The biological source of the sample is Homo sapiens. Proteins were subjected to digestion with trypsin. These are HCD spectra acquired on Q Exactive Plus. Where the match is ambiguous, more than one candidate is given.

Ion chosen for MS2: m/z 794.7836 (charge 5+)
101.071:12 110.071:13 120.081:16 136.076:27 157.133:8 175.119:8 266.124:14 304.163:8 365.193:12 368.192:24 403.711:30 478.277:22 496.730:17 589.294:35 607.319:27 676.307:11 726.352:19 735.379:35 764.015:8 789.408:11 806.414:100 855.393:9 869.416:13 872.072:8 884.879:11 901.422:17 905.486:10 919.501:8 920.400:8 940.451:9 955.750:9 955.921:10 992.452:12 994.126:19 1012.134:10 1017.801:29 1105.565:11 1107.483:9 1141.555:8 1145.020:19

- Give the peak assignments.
  175.119 -> y1; 589.294 -> y5; 726.352 -> y6; 855.393 -> y7; 992.452 -> y8; 496.730 -> y8(2+); 1107.483 -> y9; 676.307 -> y11(2+); 884.879 -> y15(2+); 920.400 -> y16(2+); 955.921 -> y17(2+); 1145.020 -> y20(2+); 901.422 -> y24(3+); 994.126 -> y26(3+); 1017.801 -> y27(3+); 266.124 -> b2; 365.193 -> b3; 478.277 -> b4; 607.319 -> b5; 304.163 -> b5(2+); 735.379 -> b6; 368.192 -> b6(2+); 806.414 -> b7; 403.711 -> b7(2+); 919.501 -> b8; 1105.565 -> b10; 101.071 -> immonium Q; 110.071 -> immonium H; 136.076 -> immonium Y

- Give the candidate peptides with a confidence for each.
  * HQVLEQALADYAQTIHQLAASSQDMIDHEHPESTR 99%

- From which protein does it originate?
  Spectrin beta chain, non-erythrocytic 2 (SPTBN2, O15020), residues 1630 to 1664.